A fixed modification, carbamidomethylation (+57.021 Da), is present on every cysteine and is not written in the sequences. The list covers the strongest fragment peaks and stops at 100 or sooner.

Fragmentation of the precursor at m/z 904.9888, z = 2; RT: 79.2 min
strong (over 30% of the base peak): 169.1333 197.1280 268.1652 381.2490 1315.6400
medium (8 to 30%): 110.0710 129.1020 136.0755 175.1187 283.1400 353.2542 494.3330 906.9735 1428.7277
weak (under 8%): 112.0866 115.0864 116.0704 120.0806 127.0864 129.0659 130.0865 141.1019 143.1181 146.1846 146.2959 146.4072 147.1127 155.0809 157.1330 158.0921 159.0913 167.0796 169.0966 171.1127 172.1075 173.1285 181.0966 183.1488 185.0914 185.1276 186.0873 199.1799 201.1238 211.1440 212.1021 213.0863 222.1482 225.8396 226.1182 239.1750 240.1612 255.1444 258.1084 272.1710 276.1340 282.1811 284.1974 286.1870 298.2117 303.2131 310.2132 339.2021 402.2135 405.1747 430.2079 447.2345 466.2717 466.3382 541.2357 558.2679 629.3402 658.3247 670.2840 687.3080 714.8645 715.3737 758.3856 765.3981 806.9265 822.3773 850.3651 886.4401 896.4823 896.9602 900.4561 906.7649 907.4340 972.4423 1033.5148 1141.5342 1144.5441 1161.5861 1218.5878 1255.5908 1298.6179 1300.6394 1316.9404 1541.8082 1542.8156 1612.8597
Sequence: PVALIPGQFQEYYKR - 0.99
Modified residues: none
Monoisotopic mass: 1807.9621 Da
Error: +0.5 ppm
Explained intensity: 80%
Bond coverage: 12 of 14
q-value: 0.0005
Source protein: PHD finger protein 10 (PHF10, Q8WUB8)
Protein positions: 254-268
Observed mass: 1807.963 Da
Specificity: one end was not made by the enzyme
Stretches of unproven order: P1-V2, G7-Q8
Interpreted peaks: 175.1187 = y1; 303.2131 = y2; 466.2717 = y3; 629.3402 = y4; 758.3856 = y5; 886.4401 = y6; 1033.5148 = y7; 1218.5878 = y9; 1315.6400 = y10; 658.3247 = y10++; 1428.7277 = y11; 714.8645 = y11++; 1541.8082 = y12; 1612.8597 = y13; 806.9265 = y13++; 197.1280 = b2; 268.1652 = b3; 381.2490 = b4; 494.3330 = b5; 158.0921 = y1-NH3; 286.1870 = y2-NH3; 1144.5441 = y8-NH3; 1298.6179 = y10-NH3; 169.1333 = a2; 353.2542 = a4; 466.3382 = a5; 127.0864 = internal PG-CO; 143.1181 = internal VA-CO; 155.0809 = internal PG; 157.1330 = internal AL-CO; 171.1127 = internal VA; 183.1488 = internal IP-CO; 185.1276 = internal AL; 186.0873 = internal GQ; 211.1440 = internal IP; 258.1084 = internal QE; 276.1340 = internal QF; 283.1400 = internal PGQ; 284.1974 = internal VAL; 298.2117 = internal ALI; 405.1747 = internal FQE; 430.2079 = internal PGQF; 558.2679 = internal PGQFQ; 687.3080 = internal PGQFQE; 112.0866 = Imm-R-NH3; 120.0806 = Imm-F; 136.0755 = Imm-Y; 1542.8156 = y12 iso1

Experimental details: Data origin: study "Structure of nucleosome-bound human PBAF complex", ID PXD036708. The material is from Homo sapiens. Sample conditions: strain: Expi293F; material: purified recombinant PBAF complex bound to acetylated nucleosome; treatment: DSS cross-linking with ADP-BeF3. Digestion was done with trypsin. The fragmentation method was HCD, and the measurements were made on Q Exactive.